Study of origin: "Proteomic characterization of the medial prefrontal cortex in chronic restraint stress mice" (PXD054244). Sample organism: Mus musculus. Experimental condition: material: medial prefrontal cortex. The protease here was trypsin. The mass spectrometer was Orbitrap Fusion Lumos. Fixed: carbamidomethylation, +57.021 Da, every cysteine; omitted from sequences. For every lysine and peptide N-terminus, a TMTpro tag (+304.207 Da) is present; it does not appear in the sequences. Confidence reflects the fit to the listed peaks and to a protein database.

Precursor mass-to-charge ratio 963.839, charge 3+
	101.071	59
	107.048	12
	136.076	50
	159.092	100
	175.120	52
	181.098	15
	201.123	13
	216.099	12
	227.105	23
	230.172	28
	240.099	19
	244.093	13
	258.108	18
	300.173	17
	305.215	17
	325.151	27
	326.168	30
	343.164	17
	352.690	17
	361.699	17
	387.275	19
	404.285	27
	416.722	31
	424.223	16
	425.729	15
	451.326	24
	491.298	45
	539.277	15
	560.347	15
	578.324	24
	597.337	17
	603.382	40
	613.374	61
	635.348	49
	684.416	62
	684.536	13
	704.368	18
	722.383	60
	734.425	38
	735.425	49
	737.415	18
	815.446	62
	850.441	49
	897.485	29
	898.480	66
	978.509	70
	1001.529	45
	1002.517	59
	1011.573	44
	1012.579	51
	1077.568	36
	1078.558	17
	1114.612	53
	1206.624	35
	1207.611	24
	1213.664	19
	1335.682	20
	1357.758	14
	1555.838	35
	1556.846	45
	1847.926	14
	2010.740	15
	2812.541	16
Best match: WSGSQQVEQPTGSVLWMAPEVIR (99%)
Modifications: only the fixed ones
Matched intensity: 56%
Bond coverage: 18 of 22
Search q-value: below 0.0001
Taxon: Mus musculus
Order not fixed by the main ion series: P10-T11, G12-S13, P19-E20, V21-I22
Marked peaks:
	101.071	59 <immonium Q>
	107.048	12 <unassigned>
	136.076	50 <unassigned>
	159.092	100 <immonium W>
	175.120	52 <y1+>
	181.098	15 <unassigned>
	201.123	13 <unassigned>
	216.099	12 <internal SQ>
	227.105	23 <internal PE>
	230.172	28 <unassigned>
	240.099	19 <internal EQ-H2O>
	244.093	13 <unassigned>
	258.108	18 <internal EQ>
	300.173	17 <internal LW>
	305.215	17 <intact tag>
	325.151	27 <unassigned>
	326.168	30 <unassigned>
	343.164	17 <internal PTGS>
	352.690	17 <unassigned>
	361.699	17 <unassigned>
	387.275	19 <y3+>
	404.285	27 <unassigned>
	416.722	31 <unassigned>
	424.223	16 <unassigned>
	425.729	15 <unassigned>
	451.326	24 <unassigned>
	491.298	45 <b1+>
	539.277	15 <unassigned>
	560.347	15 <unassigned>
	578.324	24 <b2+>
	597.337	17 <unassigned>
	603.382	40 <unassigned>
	613.374	61 <y5+>
	635.348	49 <b3+>
	684.416	62 <y6+>
	684.536	13 <unassigned>
	704.368	18 <b4-H2O+>
	722.383	60 <b4+>
	734.425	38 <unassigned>
	735.425	49 <unassigned>
	737.415	18 <unassigned>
	815.446	62 <y7+>
	850.441	49 <b5+>
	897.485	29 <unassigned>
	898.480	66 <unassigned>
	978.509	70 <b6+>
	1001.529	45 <y8+>
	1002.517	59 <unassigned>
	1011.573	44 <unassigned>
	1012.579	51 <unassigned>
	1077.568	36 <b7+>
	1078.558	17 <unassigned>
	1114.612	53 <y9+>
	1206.624	35 <b8+>
	1207.611	24 <unassigned>
	1213.664	19 <y10+>
	1335.682	20 <unassigned>
	1357.758	14 <y12+>
	1555.838	35 <y14+>
	1556.846	45 <y14+ isotope>
	1847.926	14 <unassigned>
	2010.740	15 <unassigned>
	2812.541	16 <unassigned>